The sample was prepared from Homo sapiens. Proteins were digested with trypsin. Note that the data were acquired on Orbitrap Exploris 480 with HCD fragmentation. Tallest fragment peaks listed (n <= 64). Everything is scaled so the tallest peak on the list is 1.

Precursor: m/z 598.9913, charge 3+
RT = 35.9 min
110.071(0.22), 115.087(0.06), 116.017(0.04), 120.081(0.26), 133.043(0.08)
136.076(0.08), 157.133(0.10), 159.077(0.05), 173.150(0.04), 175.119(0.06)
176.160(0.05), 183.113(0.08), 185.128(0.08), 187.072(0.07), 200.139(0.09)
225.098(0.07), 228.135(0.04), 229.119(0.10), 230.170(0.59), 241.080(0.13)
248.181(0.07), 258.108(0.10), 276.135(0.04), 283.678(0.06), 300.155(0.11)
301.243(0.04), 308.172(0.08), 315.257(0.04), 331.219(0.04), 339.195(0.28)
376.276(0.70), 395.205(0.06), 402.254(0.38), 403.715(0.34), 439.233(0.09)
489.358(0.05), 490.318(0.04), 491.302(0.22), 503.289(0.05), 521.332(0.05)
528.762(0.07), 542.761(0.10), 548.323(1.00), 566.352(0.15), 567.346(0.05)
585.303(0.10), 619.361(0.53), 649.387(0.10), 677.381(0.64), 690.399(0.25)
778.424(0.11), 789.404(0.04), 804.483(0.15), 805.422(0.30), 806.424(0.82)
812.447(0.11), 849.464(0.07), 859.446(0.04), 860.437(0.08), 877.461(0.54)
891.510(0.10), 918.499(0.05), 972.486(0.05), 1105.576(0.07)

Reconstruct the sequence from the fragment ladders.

In neutral form, the 3+ precursor at m/z 598.9913 has a mass of 1793.952 Da.

Stepping through the y ions from the C-terminus, beginning from water plus a proton (19.018):
y1 376.276: +357.258 = K(+229.16)
y2 491.302: +115.026 = D
y3 548.323: +57.021 = G
y4 619.361: +71.038 = A
y5 690.399: +71.038 = A
y6 805.422: +115.023 = D
Gap from the last y ion to MH+: 989.54 = an open gap

b ladder from the N-terminus, baseline proton = 1.007:
b1 331.219: +330.212 = T with the terminal +229.16
b2 402.254: +71.035 = A
b4 677.381: +275.127 = a gap consistent with F + Q
b5 806.424: +129.043 = E
b6 877.461: +71.037 = A
b8 1105.576: +228.115 = a gap consistent with D + L/I, or E + V

Across the two ladders, b 877.461 to the complement of y 805.422: 113.08 = L/I

From these steps alone: [TMT6plex]-TA[275.127]EALDAAGDK[TMT6plex]. I and L are not distinguished.

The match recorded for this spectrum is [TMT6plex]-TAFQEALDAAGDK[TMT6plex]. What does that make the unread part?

FQ accounts for the 275.127 gap (calc. 275.127).
Calculated mass 1793.957 Da; observed 1793.952 Da.

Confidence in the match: confident, 99%
Marked peaks: 120.081 (imm. F); 157.133 (internal-AL-CO); 159.077 (internal-DA-CO); 185.128 (internal-AL); 187.072 (internal-DA); 229.119 (internal-LD); 230.170 (intact tag); 258.108 (internal-QE); 276.135 (internal-FQ); 300.155 (internal-ALD); 331.219 (b1+); 376.276 (y1+); 402.254 (b2+); 491.302 (y2+); 521.332 (a3+); 548.323 (y3+); 619.361 (y4+); 649.387 (a4+); 677.381 (b4+); 690.399 (y5+); 778.424 (a5+); 789.404 (b5-NH3+); 805.422 (y6+); 806.424 (b5+); 849.464 (a6+); 859.446 (b6-H2O+); 860.437 (b6-NH3+); 877.461 (b6+); 1105.576 (b8+)